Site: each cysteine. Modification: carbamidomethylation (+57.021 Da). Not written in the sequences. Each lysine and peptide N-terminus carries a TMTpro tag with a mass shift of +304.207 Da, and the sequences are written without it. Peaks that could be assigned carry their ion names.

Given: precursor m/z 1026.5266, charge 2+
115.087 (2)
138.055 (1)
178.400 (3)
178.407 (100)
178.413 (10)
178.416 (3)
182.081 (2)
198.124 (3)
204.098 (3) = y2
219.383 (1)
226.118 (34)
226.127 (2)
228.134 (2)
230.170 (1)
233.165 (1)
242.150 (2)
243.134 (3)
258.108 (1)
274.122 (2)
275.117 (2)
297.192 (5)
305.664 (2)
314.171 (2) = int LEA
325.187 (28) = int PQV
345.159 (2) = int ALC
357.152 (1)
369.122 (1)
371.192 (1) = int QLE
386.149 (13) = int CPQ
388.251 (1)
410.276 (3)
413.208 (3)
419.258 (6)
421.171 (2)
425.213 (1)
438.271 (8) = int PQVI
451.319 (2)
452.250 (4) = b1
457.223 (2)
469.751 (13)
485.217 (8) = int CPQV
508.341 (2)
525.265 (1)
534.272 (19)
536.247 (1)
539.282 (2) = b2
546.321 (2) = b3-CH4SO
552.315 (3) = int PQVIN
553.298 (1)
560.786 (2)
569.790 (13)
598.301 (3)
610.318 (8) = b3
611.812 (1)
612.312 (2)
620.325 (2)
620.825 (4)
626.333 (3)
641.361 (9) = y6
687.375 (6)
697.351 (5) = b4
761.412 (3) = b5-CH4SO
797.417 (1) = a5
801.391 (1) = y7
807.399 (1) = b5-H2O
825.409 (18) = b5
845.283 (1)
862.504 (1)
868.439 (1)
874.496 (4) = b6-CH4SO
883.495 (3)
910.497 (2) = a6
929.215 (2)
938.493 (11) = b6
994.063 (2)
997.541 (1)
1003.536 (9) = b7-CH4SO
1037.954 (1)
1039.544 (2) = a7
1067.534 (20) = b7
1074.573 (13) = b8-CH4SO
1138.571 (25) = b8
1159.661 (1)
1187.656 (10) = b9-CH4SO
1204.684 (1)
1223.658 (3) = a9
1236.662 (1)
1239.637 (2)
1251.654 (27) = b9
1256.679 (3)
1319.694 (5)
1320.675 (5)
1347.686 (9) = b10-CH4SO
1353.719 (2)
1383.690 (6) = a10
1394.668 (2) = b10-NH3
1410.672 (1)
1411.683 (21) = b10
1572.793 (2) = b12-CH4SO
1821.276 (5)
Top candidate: M[Oxidation]SASQLEALCPQVINA
Match confidence: confident, 99%
Next best: none
PTMs: oxidation on M1; Elemental formula: C80[13C]7H147N21[15N]2O29S2; Cleavages seen: 11 of 15; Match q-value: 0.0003; Species: Homo sapiens; Neutral mass: 2051.039 Da; Peptide ends: one end was not made by the enzyme; Order taken from the database: P11-I14, N15-A16

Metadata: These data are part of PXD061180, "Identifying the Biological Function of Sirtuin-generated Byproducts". The sample was sourced from Homo sapiens. The sample: strain: HCT116; material: cell lysate; extract: soluble fraction after 48-58 °C heat gradient; multiplexed treatments: water control, O-acetyl-ADP-ribose, ADP-ribose, nicotinamide, NAD, AMP (1 mM each). The peptides result from digestion with trypsin. Run on Orbitrap Fusion Lumos, fragmented with HCD.